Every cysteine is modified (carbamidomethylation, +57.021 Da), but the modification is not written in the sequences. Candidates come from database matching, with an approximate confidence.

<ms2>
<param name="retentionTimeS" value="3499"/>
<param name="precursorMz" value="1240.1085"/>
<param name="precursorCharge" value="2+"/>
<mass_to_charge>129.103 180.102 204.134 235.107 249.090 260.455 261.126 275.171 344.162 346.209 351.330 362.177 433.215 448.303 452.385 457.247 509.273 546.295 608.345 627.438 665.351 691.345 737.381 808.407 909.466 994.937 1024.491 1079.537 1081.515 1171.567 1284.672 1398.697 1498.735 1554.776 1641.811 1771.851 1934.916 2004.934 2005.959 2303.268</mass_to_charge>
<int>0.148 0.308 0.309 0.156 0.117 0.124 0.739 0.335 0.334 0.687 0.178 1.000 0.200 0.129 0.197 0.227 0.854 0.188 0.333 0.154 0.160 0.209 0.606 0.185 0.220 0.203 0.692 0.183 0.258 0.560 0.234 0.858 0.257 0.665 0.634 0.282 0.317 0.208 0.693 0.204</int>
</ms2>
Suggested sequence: LM[Oxidation]TIAYESGVNLFDTAEVYAAGK, high
Modified residues: oxidation on M2
Monoisotopic mass: 2478.1988 Da
Bond coverage: 16 of 22
Source protein: Voltage-gated potassium channel subunit beta-1 (KCNAB1, Q14722)
Position in protein: 124-146
Neutral mass: 2478.202 Da
Order taken from the database: L1-M2, Y6-E7, G9-V10, N11-L12, T15-A16, G22-K23
Assignments:
204.134 y2
275.171 y3
346.209 y4
509.273 y5
608.345 y6
737.381 y7
909.466 y9
1024.491 y10
1171.567 y11
1398.697 y13
1554.776 y15
1641.811 y16
2004.934 y19
261.126 b2
362.177 b3
546.295 b5
1081.515 b10
129.103 y1-H2O
344.162 b3-H2O
457.247 b4-H2O
691.345 b6-H2O
235.107 int. AY
249.090 int. M[Oxidation]T

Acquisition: This sample is of Homo sapiens origin. The proteins underwent trypsin digestion. The data were collected using HCD fragmentation.